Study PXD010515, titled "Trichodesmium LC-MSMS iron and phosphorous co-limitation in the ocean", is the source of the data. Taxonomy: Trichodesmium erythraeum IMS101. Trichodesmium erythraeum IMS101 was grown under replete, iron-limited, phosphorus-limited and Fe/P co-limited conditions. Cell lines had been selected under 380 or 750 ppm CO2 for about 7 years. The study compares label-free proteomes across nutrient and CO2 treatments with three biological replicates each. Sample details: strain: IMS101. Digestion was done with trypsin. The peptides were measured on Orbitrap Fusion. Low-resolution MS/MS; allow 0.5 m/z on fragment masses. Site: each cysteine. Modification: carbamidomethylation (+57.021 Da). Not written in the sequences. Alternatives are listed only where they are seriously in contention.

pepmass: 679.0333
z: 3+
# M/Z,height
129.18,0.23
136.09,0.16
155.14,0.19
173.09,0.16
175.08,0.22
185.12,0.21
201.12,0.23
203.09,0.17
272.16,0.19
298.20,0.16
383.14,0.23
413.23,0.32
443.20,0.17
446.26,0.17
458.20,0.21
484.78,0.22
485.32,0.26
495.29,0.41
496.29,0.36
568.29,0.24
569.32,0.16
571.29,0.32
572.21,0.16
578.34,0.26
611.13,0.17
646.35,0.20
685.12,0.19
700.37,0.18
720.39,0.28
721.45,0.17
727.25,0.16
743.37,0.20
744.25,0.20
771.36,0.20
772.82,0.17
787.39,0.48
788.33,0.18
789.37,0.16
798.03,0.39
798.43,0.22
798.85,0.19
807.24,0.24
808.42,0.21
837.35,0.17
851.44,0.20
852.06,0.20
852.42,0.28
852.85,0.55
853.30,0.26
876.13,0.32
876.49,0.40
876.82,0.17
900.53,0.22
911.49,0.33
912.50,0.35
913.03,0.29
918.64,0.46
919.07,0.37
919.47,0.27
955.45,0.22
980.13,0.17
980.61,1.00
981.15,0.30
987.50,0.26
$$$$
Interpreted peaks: immonium Y 136.09; y1 175.08; y2 272.16; y3 458.20; b10++ 568.29; y4 571.29; y5 700.37; b6 720.39; b6 isotope 721.45; y6 787.39; y6 isotope 788.33; y7 900.53; y8 987.50
Best hit: KVTLYDSIQSLSEIWPR (99%)
Chemical formula: C93H147N23O28 | Matched intensity: 19% | Bonds covered: 9 of 16 | From protein: AMP-dependent synthetase and ligase (Tery_1829, Q114I9) | Location: 26-42 | Stretches of unproven order: K1-D6, S7-Q9